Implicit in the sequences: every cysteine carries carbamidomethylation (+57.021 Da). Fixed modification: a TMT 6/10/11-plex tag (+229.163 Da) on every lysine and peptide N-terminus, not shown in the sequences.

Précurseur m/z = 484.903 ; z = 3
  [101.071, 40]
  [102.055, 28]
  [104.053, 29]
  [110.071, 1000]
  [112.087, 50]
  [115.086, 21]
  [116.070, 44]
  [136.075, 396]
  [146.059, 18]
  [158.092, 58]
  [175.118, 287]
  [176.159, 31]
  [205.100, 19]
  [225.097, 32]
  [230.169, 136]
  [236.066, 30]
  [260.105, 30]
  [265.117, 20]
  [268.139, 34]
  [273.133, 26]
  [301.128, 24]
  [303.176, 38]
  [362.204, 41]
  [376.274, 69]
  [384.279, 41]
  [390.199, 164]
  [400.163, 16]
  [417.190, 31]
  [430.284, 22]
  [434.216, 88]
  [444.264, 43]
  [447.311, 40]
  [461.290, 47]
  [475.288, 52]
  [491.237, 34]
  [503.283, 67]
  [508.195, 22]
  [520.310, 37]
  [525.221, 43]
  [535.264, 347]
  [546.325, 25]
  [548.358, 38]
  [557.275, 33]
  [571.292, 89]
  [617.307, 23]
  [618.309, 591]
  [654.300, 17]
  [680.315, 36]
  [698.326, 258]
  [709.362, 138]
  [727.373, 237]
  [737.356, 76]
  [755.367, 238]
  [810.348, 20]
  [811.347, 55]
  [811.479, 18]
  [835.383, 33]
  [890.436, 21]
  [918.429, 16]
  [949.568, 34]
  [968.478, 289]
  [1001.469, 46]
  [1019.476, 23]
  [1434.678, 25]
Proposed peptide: CIDHYTMQR 99%
PTMs: only the fixed ones
Bonds covered: 8 of 8
Neutral mass: 1451.687 Da
Residues the ladder does not order: none
Fragment ions: 110.07: H immonium; 618.31: b_3; 136.08: Y immonium; 535.26: y_4; 175.12: y_1; 698.33: y_5; 755.37: b_4; 727.37: a_4; 390.20: b_1; 230.17: cleaved tag; 434.22: y_3; 737.36: b_4-H2O; 503.28: b_2; 158.09: y_1-NH3; 475.29: a_2; 112.09: R-NH3 immonium; 1001.47: b_6-H2O; 362.20: a_1; 101.07: Q immonium; 303.18: y_2; 680.32: y_5-H2O; 835.38: y_6; 417.19: y_3-NH3; 260.11: internal MQ; 104.05: M immonium; 273.13: internal HY-CO; 301.13: internal HY; 1019.48: b_6; 890.44: a_5; 265.12: internal YT; 918.43: b_5

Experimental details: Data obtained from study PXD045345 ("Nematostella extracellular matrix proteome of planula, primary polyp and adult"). Sample source (organism): Nematostella vectensis. The sample: material: decellularized mesoglea (extracellular matrix). The protein sample was treated with trypsin for digestion. MS used: Q Exactive.